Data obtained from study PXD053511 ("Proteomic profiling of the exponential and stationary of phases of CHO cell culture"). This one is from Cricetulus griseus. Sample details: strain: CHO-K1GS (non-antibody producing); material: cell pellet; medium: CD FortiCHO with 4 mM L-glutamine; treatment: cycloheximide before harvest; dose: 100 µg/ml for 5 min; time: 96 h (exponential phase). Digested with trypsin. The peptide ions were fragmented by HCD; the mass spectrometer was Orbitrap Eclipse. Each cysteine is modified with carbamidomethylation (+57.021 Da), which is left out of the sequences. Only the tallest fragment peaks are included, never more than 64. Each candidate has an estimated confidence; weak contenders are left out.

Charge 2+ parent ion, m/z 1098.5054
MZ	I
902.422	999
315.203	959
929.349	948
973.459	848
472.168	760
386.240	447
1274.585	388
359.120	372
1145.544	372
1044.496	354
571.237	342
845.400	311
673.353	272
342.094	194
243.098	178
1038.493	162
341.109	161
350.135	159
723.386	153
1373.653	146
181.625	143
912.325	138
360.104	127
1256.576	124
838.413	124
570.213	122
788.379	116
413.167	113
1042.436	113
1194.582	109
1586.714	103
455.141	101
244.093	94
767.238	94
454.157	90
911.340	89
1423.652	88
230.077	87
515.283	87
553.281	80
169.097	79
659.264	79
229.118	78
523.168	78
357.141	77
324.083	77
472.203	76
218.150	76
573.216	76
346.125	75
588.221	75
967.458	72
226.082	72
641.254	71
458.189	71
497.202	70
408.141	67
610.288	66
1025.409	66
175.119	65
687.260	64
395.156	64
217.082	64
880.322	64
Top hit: ADYFLYNDGVAEN(deam)GIFQMK
Conf.: probable, 90%
Other contenders: none found
Molecular formula: C100H142N22O32S
Calculated monoisotopic mass: 2194.9881 Da
Precursor error: +3.7 ppm
Explained intensity: 10%
Bonds covered: 10 of 18
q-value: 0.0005
Measured neutral mass: 2194.996 Da
Order not fixed by the main ion series: A1-Y3, N7-D8, G9-V10, G14-I15, F16-K19
Peaks accounted for:
m/z 553.281: y4+
m/z 723.386: y6+
m/z 838.413: y7+
m/z 967.458: y8+
m/z 1038.493: y9+
m/z 1194.582: y11+
m/z 1423.652: y13+
m/z 1586.714: y14+
m/z 350.135: b3+
m/z 497.202: b4+
m/z 610.288: b5+